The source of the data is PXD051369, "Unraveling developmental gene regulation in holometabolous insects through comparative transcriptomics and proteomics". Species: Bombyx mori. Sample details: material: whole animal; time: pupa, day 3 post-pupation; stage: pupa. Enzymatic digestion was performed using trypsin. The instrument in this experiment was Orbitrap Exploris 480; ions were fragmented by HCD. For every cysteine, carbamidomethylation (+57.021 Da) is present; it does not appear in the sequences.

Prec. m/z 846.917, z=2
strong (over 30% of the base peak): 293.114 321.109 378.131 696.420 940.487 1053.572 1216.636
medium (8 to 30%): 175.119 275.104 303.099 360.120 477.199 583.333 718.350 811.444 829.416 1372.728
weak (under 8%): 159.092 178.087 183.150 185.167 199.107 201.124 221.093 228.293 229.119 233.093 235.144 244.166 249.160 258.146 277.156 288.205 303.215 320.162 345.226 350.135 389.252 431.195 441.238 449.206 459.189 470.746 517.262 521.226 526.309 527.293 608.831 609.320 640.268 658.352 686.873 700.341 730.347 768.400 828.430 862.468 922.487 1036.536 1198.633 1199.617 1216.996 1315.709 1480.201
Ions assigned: 175.119 y1 +R; 288.205 y2 +L; 389.252 y3 +T; 526.309 y4 +H; 583.333 y5 +G; 696.420 y6 +L; 811.444 y7 +D; 940.487 y8 +E; 470.746 y8^2+; 1053.572 y9 +L; 527.293 y9^2+; 1216.636 y10 +Y; 1315.709 y11 +V; 658.352 y11^2+; 1372.728 y12 +G; 686.873 y12^2+; 768.400 y13^2+ +Y; 321.109 b2 +(+42.01)-DY; 378.131 b3 +G; 477.199 b4 +V; 640.268 b5 +Y; 922.487 y8-H2O; 1036.536 y9-NH3; 1198.633 y10-H2O; 1199.617 y10-NH3; 303.099 b2-H2O; 360.120 b3-H2O; 459.189 b4-H2O; 293.114 a2; 350.135 a3; 449.206 a4; 201.124 internal DL-CO; 221.093 internal YG; 229.119 internal DL; 249.160 internal YL-CO; 277.156 internal YL; 320.162 internal YGV; 521.226 internal YLED
Proposed sequence: (+42.01)-DYGVYLEDLGHTLR - likely
Observed mass: 1691.819 Da